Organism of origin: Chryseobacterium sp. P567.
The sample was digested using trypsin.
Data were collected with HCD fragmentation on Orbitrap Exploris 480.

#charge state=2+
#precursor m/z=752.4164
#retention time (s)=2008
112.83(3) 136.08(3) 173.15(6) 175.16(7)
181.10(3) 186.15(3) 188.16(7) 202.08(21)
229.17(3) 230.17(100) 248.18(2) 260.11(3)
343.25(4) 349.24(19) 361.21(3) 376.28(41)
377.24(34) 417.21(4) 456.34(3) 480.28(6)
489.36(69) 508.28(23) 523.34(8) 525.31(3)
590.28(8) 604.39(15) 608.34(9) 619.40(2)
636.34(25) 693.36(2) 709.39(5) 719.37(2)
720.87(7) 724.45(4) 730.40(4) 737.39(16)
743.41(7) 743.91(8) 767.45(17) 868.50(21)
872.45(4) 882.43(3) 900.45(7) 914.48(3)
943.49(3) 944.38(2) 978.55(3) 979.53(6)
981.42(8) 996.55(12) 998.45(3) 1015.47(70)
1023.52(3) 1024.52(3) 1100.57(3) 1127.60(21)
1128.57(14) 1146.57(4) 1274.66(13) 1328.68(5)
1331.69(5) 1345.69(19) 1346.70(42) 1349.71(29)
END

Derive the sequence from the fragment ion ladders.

Charge 2+ and m/z 752.4164 put the neutral mass of the precursor at 1502.818 Da.

y ladder, starting at 19.018 for water plus a proton, read from the C-terminus:
y1 376.28: +357.26 = K(+229.16)
y2 489.36: +113.08 = L/I
y3 604.39: +115.03 = D
y4 767.45: +163.06 = Y
y5 868.50: +101.05 = T
y6 996.55: +128.05 = Q
y7 1127.60: +131.05 = M
From: last y ion; to: whole peptide (MH+); difference: 376.23 = F with the terminal +229.16

From a start of one proton (1.007), the b ions read from the N-terminal end:
b1 377.24: +376.23 = F with the terminal +229.16
b2 508.28: +131.04 = M
b3 636.34: +128.06 = Q
b4 737.39: +101.05 = T
b5 900.45: +163.06 = Y
b6 1015.47: +115.02 = D
b7 1128.57: +113.10 = L/I
MH+ minus water minus the last b ion: 357.24 = K(+229.16)

So the match is (+229.16)-FMQTYDIK(+229.16), and its mass works out to 1502.821 Da. The steps do not tell L from I, so the letters chosen there are not shown by the ladders.

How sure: 0.99
Ions assigned: cleaved tag (230.17), b6 (1015.47), y2 (489.36), y1 (376.28), b1 (377.24), b3 (636.34), b2 (508.28), y5 (868.50), y7 (1127.60), a1 (349.24), y4 (767.45), b4 (737.39), y3 (604.39), b7 (1128.57), y6 (996.55), a3 (608.34), prec-NH3++ (743.91), prec-H2O++ (743.41), b5 (900.45), a2 (480.28), y6-NH3 (979.53), a4 (709.39), a5 (872.45), internal MQ (260.11), b6-NH3 (998.45), imm. Y (136.08), a7 (1100.57), b5-H2O (882.43), y6-H2O (978.55), b4-H2O (719.37)